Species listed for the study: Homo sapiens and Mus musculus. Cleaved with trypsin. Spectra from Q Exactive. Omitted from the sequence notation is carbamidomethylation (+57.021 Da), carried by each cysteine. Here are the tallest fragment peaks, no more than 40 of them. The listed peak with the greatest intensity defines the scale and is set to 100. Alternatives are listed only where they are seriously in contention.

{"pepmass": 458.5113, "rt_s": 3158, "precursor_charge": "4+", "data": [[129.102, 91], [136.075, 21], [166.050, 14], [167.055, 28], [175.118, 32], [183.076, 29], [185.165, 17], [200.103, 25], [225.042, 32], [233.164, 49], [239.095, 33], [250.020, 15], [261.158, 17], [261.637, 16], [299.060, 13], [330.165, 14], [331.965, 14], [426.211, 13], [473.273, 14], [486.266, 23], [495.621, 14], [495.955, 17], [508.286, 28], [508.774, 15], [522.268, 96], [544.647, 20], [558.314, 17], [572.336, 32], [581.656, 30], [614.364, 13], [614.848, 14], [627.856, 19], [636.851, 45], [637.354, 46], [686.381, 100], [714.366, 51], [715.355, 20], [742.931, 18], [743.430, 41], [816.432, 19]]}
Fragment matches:
- y6, 816.432
- y8 2+ +AK, 508.286
- y12 2+, 742.931
- y12 3+, 495.621
- y13 3+ +F, 544.647
- b2 +AQ, 200.103
- b10 2+, 572.336
- b11 2+ +E, 636.851
- y1-H2O, 129.102
- b2-NH3, 183.076
- y12 3+ 13C, 495.955
- b11 2+ 13C, 637.354
Hits: {"AQFLVEKAKQEQRQK": "high"}
Modified residues: none
Chemical formula: C80H135N25O24
Theoretical neutral mass: 1830.0112 Da
Mass error: +2.7 ppm
Intensity explained: 33%
Bond coverage: 6 of 14
Neutral mass: 1830.016 Da
Order taken from the database: A1-Q2, L4-K7, A8-K9, Q12-K15